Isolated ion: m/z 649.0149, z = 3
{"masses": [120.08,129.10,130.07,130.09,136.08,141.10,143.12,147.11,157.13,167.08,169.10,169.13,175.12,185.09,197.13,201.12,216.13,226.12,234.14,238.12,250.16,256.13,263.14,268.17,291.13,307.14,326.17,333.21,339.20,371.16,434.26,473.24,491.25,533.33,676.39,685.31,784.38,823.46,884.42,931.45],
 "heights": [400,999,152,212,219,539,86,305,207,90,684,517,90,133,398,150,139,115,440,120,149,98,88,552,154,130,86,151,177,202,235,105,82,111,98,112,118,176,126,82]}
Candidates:
1. APVAPSADKDAVFE[+14.0157]VTVSK 0.90
Mass error: +1.3 ppm; Matched intensity: 82%; Cleavages seen: 10 of 18; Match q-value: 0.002; From protein: Lipoprotein, putative (TDE_1072, Q73NT0); Organism: Treponema denticola; Observed mass: 1944.023 Da; Residues the ladder does not order: A1-P2, P5-V12
Assigned peaks: 120.08 = F immonium; 129.10 = y(1)-H2O; 130.09 = y(1)-NH3; 141.10 = a(2); 147.11 = y(1); 167.08 = internal PS-H2O; 169.10 = b(2); 169.13 = internal PV-CO; 185.09 = internal PS; 197.13 = internal PV; 201.12 = internal VT; 216.13 = y(2)-H2O; 234.14 = y(2); 238.12 = internal APS-H2O; 250.16 = b(3)-H2O; 256.13 = internal APS; 263.14 = internal FE[+14.0157]-CO; 268.17 = b(3); 291.13 = internal FE[+14.0157]; 333.21 = y(3); 339.20 = b(4); 371.16 = internal PSAD; 434.26 = y(4); 491.25 = internal FE[+14.0157]VT; 533.33 = y(5); 676.39 = y(6); 823.46 = y(7)

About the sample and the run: The material is from Treponema denticola ATCC 35405. Conditions of this sample: strain: ATCC 35405. The protein sample was treated with trypsin for digestion. Data acquired on Q Exactive.